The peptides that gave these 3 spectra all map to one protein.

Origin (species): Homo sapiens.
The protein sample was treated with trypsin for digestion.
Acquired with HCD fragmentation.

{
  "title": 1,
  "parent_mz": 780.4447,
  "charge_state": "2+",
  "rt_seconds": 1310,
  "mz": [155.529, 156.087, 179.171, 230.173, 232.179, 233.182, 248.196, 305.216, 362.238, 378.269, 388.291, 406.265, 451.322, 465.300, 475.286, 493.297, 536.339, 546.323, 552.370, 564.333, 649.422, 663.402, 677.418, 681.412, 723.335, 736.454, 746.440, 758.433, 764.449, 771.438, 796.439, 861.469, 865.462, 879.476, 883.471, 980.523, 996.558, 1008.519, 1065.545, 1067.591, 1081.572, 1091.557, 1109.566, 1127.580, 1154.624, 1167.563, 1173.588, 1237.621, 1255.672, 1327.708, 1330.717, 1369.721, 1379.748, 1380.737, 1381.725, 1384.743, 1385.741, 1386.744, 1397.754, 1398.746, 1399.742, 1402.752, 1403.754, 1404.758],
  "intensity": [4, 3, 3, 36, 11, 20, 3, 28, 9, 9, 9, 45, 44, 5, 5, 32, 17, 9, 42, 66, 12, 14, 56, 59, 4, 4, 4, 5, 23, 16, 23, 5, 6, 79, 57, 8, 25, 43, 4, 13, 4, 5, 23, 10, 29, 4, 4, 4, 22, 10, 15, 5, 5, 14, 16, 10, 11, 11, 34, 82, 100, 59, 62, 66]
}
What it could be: {"(+304.21)-TSALSDETK(+304.21)": "99%"}
Peak labels: 451.32 (y1), 552.37 (y2), 681.41 (y3), 796.44 (y4), 883.47 (y5), 996.56 (y6), 1067.59 (y7), 1154.62 (y8), 406.27 (b1), 493.30 (b2), 564.33 (b3), 677.42 (b4), 764.45 (b5), 879.48 (b6), 1008.52 (b7), 1109.57 (b8), 663.40 (y3-H2O), 865.46 (y5-H2O), 475.29 (b2-H2O), 546.32 (b3-H2O), 746.44 (b5-H2O), 861.47 (b6-H2O), 1091.56 (b8-H2O), 378.27 (a1), 465.30 (a2), 536.34 (a3), 649.42 (a4), 736.45 (a5), 980.52 (a7), 1081.57 (a8), 771.44 (prec-H2O++), 305.22 (cleaved tag)

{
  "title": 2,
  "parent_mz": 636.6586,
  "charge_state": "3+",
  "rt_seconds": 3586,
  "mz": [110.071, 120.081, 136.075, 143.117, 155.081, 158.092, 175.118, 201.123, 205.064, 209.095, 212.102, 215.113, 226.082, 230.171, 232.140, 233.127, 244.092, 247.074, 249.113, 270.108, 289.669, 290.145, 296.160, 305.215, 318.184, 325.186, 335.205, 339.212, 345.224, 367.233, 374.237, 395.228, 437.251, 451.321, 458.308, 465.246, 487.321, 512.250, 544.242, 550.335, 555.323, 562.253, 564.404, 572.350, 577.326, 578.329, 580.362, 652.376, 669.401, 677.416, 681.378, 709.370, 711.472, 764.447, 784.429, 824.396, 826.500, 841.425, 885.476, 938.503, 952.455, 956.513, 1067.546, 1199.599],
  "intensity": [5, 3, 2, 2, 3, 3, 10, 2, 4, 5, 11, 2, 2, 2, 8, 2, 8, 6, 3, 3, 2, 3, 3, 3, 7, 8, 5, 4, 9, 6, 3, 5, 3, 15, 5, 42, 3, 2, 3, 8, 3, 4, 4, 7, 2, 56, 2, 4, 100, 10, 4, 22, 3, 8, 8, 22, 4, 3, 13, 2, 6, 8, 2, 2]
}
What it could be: {"(+304.21)-C(+57.02)LMDQATDPNILGR": "99%"}
Peak labels: 175.12 (y1), 232.14 (y2), 345.22 (y3), 458.31 (y4), 572.35 (y5), 669.40 (y6), 335.21 (y6++), 784.43 (y7), 885.48 (y8), 956.51 (y9), 1199.60 (y11), 465.25 (b1), 578.33 (b2), 709.37 (b3), 824.40 (b4), 952.46 (b5), 158.09 (y1-NH3), 215.11 (y2-NH3), 555.32 (y5-NH3), 652.38 (y6-NH3), 938.50 (y9-H2O), 1067.55 (y10-NH3), 437.25 (a1), 550.34 (a2), 681.38 (a3), 212.10 (PN internal), 244.09 (DQ internal), 247.07 (MD internal), 325.19 (PNI internal), 305.22 (cleaved tag)

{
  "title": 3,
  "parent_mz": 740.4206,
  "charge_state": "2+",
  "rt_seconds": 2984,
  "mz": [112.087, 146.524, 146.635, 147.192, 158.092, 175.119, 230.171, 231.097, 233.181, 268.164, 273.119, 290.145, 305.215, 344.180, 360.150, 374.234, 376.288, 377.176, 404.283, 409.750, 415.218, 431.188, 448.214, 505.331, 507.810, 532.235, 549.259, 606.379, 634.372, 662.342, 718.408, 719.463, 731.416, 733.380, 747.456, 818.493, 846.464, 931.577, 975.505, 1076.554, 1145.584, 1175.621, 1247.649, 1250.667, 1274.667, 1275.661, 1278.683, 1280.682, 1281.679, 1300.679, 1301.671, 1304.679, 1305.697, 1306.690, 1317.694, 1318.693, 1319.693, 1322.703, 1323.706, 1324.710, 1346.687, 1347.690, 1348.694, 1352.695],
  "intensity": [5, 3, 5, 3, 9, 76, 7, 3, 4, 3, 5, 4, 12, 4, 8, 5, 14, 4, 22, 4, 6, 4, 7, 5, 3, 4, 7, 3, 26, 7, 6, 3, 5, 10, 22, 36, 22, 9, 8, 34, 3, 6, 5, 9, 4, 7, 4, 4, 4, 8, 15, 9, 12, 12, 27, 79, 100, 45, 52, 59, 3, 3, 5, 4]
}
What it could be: {"(+304.21)-VTELALTASDR": "99%"}
Peak labels: 175.12 (y1), 290.15 (y2), 377.18 (y3), 448.21 (y4), 549.26 (y5), 662.34 (y6), 733.38 (y7), 846.46 (y8), 975.51 (y9), 1076.55 (y10), 404.28 (b1), 505.33 (b2), 634.37 (b3), 747.46 (b4), 818.49 (b5), 931.58 (b6), 158.09 (y1-NH3), 273.12 (y2-NH3), 360.15 (y3-NH3), 431.19 (y4-NH3), 532.24 (y5-NH3), 415.22 (y8-NH3++), 376.29 (a1), 606.38 (a3), 719.46 (a4), 731.42 (prec-H2O++), 231.10 (TE internal), 344.18 (TEL internal), 112.09 (R-NH3 immonium), 305.22 (cleaved tag)

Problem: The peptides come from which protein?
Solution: DNA-dependent protein kinase catalytic subunit (PRKDC, P78527).